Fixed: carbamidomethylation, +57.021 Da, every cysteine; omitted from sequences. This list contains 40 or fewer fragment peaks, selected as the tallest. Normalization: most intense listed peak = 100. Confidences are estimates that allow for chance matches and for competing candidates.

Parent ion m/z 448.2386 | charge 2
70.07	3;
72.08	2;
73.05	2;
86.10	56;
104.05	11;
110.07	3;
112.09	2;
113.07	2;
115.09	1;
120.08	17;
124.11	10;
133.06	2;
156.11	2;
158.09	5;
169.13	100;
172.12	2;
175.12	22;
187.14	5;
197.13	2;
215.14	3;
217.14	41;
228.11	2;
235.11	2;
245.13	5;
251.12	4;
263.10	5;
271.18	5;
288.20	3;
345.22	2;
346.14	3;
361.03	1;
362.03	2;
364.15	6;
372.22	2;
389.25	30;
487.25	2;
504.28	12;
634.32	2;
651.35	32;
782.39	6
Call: LMFDTLR [secure, 99%]
Formula: C40H66N10O11S
Calculated mass: 894.4633 Da
Mass error: -0.8 ppm
Intensity explained: 67%
Species: Staphylococcus aureus
Measured neutral mass: 894.463 Da
Explained peaks:
86.10  L/I immonium
104.05  M immonium
112.09  R-NH3 immonium
120.08  F immonium
158.09  y1-NH3
175.12  y1
187.14  internal TL-CO
197.13  internal TL-H2O
215.14  internal TL
217.14  a2
235.11  internal FD-CO
245.13  b2
263.10  internal FD
271.18  y2-NH3
288.20  y2
346.14  internal FDT-H2O
364.15  internal FDT
372.22  y3-NH3
389.25  y3
487.25  y4-NH3
504.28  y4
634.32  y5-NH3
651.35  y5
782.39  y6

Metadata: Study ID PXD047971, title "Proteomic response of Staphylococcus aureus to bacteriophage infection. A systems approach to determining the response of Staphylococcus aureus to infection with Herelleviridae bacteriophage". Source organism: Staphylococcus aureus. The sample: strain: SA191REV (sequence type 239); material: cells; medium: LB. The enzyme used for digestion was trypsin. Data were collected on Q Exactive HF.